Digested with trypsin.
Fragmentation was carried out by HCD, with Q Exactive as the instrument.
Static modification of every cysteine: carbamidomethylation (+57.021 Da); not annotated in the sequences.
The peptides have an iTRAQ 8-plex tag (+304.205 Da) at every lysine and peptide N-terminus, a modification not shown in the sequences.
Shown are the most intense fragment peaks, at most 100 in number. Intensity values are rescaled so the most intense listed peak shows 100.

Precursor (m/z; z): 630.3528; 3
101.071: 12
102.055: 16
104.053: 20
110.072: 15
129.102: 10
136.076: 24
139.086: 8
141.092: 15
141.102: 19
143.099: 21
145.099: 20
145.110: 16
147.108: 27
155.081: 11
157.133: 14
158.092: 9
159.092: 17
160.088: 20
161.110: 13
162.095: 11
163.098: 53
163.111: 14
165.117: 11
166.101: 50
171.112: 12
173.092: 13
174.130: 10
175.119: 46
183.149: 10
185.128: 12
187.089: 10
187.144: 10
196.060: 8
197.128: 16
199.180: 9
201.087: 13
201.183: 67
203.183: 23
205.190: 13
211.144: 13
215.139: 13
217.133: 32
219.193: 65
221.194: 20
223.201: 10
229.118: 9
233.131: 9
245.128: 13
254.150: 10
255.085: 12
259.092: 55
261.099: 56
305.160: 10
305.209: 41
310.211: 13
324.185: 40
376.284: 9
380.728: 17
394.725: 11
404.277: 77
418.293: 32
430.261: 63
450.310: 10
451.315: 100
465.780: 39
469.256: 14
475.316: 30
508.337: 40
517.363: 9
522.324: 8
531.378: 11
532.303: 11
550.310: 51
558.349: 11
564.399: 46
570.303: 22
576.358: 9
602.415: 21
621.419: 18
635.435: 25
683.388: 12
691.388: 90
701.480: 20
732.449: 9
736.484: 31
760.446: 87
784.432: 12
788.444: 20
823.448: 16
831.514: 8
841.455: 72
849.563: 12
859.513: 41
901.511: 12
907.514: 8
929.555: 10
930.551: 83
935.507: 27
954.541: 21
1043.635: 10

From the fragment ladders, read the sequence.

In neutral form, the 3+ precursor at m/z 630.3528 has a mass of 1888.037 Da.

y fragments, read from the C-terminus, starting with one water and one proton (19.018):
y1 175.119: +156.101 = R
y3 469.256: +294.137 = a mass that would fit F + F
y4 570.303: +101.047 = T
y5 683.388: +113.085 = L/I
y6 784.432: +101.044 = T
y7 841.455: +57.023 = G
y8 954.541: +113.086 = L/I
Intact peptide (MH+) less the final y ion: 934.50 = a gap, not read here

The b series is read from the N-terminus and starts from a proton (1.007):
b1 404.277: +403.270 = V with the terminal +304.21
b2 475.316: +71.039 = A
b3 576.358: +101.042 = T
b4 691.388: +115.030 = D
b5 788.444: +97.056 = P
b6 935.507: +147.063 = F

Together the steps give VATDPFLGTLT[gap 294.137]R, with each open stretch written as its mass. Each L may be isoleucine.

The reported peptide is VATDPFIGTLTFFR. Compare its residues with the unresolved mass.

Gap 294.137 -> FF (294.137)
Peptide mass: 1888.040 Da (calculated).

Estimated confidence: very high
What each peak is:
691.388 b4
760.446 a5
404.277 b1
841.455 y7
175.119 y1
475.316 b2
935.507 b6
570.303 y4
954.541 y8
788.444 b5
823.448 y7-H2O
469.256 y3
683.388 y5
784.432 y6
558.349 b3-H2O
305.160 y2-NH3
376.284 a1
576.358 b3
158.092 y1-NH3
907.514 a6